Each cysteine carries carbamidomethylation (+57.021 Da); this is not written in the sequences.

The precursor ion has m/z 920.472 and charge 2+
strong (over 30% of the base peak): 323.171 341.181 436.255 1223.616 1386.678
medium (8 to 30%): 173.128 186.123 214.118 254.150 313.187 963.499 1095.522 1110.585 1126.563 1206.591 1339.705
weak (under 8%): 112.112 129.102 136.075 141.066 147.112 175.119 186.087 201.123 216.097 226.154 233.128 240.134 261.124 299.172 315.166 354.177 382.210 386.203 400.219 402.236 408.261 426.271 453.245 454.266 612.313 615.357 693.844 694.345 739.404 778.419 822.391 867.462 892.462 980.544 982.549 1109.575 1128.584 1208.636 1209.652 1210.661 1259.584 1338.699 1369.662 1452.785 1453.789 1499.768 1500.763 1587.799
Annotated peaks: b4-H2O 323.171 | y11 1223.616 | y12 1386.678 | b5-H2O 436.255 | b4 341.181 | b3 254.150 | y10 1126.563 | a4 313.187 | y11-NH3 1206.591 | y9 963.499 | internal-IS-CO 173.128 | y11 2+ 612.313 | internal-IS 201.123 | imm Y 136.075 | y8 892.462 | a3 226.154 | y12 2+ isotope 694.345 | b5 454.266 | y1-H2O 129.102 | b2 141.066 | y6 615.357 | a5 426.271 | y12 2+ 693.844 | y4 402.236 | y13 isotope 1500.763 | y13 1499.768 | internal-YP 261.124 | y7 778.419 | internal-AN 186.087 | y1 147.112 | y12-NH3 1369.662 | internal-YP-CO 233.128
Hits:
#1 [Delta:H(2)C(2)]-GGISIYPYANYGRPGTK (0.85)
PTMs: an acetaldehyde adduct on the N-terminus; Theoretical neutral mass: 1838.9315 Da; Intensity explained: 72%; Bonds covered: 12 of 16; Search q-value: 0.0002; Protein's organism: Prevotella intermedia; Order not shown by the fragments: G1-G2, G12-R13, P14-T16

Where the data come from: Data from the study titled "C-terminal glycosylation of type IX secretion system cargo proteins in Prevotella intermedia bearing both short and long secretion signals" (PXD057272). Origin (species): Prevotella intermedia ATCC 25611 = DSM 20706. The sample: strain: ATCC 25611; medium: brain-heart infusion and tryptic soy broth with hemin, vitamin K and cysteine; time: 24 h growth. The proteins had been digested by trypsin. Spectrometer: Orbitrap Fusion Lumos.